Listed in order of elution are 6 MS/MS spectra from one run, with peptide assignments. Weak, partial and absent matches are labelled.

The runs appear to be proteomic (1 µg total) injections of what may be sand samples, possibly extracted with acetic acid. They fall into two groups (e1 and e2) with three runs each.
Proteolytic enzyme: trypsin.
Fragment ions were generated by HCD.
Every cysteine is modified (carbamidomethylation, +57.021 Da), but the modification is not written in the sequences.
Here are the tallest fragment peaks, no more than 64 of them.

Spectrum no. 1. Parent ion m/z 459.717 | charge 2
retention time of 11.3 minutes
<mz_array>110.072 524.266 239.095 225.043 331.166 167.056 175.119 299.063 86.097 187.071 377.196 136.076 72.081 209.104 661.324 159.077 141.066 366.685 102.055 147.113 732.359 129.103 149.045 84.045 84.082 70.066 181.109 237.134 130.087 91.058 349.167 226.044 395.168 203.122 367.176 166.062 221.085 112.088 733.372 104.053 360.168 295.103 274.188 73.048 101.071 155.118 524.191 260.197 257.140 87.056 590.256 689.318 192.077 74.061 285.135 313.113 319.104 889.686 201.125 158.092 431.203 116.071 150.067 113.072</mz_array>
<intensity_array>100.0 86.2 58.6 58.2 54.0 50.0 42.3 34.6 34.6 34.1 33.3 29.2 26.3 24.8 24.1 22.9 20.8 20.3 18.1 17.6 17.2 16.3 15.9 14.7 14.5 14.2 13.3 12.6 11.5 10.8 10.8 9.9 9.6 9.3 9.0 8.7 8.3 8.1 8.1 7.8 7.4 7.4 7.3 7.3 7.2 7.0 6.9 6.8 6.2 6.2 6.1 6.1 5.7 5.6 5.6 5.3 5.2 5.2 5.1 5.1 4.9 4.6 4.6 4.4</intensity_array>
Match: no confident match
Precursor neutral mass: 917.419 Da

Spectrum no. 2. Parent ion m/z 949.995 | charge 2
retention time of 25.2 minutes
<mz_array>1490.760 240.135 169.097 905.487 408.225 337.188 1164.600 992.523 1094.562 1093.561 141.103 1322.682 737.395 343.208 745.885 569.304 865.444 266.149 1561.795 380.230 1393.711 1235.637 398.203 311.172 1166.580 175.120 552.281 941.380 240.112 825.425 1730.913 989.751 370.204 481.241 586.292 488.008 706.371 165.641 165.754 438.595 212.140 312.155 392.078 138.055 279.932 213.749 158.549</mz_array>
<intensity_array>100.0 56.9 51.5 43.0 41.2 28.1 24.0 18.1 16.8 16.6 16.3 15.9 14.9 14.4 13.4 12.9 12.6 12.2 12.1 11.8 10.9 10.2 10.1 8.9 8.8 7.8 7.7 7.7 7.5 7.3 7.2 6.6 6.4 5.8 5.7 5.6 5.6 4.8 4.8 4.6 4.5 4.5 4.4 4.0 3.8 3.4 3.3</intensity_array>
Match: unassigned
Precursor neutral mass: 1897.975 Da

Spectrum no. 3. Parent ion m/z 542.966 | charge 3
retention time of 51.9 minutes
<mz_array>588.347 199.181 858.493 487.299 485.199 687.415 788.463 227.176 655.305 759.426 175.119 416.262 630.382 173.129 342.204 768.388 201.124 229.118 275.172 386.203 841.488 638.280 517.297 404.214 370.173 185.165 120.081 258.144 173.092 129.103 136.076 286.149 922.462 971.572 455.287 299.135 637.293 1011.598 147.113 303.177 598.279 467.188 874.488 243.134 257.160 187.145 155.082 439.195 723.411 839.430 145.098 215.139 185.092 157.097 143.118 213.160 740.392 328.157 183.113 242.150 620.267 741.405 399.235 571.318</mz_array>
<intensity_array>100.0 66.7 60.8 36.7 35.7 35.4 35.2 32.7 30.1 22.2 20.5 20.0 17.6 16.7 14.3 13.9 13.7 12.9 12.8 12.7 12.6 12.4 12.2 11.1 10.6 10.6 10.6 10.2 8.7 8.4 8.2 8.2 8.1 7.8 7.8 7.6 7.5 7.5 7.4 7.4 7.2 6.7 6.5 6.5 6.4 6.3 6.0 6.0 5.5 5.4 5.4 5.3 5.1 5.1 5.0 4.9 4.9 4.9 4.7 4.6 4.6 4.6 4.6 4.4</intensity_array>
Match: unidentified
Precursor neutral mass: 1625.876 Da

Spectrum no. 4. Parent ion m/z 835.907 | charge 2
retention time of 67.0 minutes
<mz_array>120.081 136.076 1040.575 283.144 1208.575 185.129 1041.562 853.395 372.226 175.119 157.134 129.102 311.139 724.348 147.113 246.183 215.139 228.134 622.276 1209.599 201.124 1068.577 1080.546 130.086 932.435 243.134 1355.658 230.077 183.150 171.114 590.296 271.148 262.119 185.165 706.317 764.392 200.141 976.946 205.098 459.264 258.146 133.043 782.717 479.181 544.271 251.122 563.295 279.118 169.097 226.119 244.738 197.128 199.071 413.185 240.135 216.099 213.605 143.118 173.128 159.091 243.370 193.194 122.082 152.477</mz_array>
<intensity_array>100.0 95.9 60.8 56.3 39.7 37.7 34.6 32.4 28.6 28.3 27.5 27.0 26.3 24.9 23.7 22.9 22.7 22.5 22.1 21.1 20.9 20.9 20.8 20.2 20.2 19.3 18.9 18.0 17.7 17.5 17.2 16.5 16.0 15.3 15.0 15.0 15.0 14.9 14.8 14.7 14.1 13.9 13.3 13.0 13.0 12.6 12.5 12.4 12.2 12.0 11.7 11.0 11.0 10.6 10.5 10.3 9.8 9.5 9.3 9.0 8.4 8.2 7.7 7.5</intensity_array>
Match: LAMFGANIESFEDVK (fairly confident)
Monoisotopic mass: 1669.8022 Da
Cleavages seen: 7 of 14
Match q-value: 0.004
Precursor neutral mass: 1669.799 Da
Ions assigned:
imm(F): 120.08
y(1)-H2O: 129.10
y(1)-NH3: 130.09
y(1): 147.11
a(2): 157.13
b(2): 185.13
y(2): 246.18
int(SFED): 479.18
y(6): 724.35
y(7): 853.40
y(11): 1208.58
y(12): 1355.66

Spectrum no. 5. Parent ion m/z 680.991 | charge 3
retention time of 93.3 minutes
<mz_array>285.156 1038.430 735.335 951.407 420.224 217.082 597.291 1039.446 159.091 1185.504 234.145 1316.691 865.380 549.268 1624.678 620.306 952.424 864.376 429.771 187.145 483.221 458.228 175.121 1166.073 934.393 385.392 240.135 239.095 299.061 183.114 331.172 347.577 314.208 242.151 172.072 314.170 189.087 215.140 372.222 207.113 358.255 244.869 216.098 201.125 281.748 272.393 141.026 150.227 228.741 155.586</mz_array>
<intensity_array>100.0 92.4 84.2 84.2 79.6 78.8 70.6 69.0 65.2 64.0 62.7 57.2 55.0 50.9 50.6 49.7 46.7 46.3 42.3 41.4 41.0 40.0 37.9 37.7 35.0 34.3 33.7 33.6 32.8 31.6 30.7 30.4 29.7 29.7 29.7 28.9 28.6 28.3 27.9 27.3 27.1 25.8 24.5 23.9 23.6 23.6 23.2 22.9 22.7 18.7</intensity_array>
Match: unassigned
Precursor neutral mass: 2039.951 Da
A peptide near this m/z would explain some peaks: NGLISEIQFSSEDAEWSK (3+, m/z 680.66): b(2) 172.07, y(2) 234.15, b(3) 285.16, y(3) 420.22, y(4) 549.27, y(5) 620.31, y(6) 735.34, y(7) 864.38, y(8) 951.41, y(10) 1185.50

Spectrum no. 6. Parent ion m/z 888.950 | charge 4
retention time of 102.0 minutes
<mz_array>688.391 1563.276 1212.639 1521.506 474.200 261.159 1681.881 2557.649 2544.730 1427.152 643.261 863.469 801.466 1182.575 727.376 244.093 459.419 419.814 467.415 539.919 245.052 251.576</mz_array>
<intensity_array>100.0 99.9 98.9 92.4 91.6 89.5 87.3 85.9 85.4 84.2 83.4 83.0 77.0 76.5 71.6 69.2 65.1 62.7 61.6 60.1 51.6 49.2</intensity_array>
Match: no reliable match
Precursor neutral mass: 3551.771 Da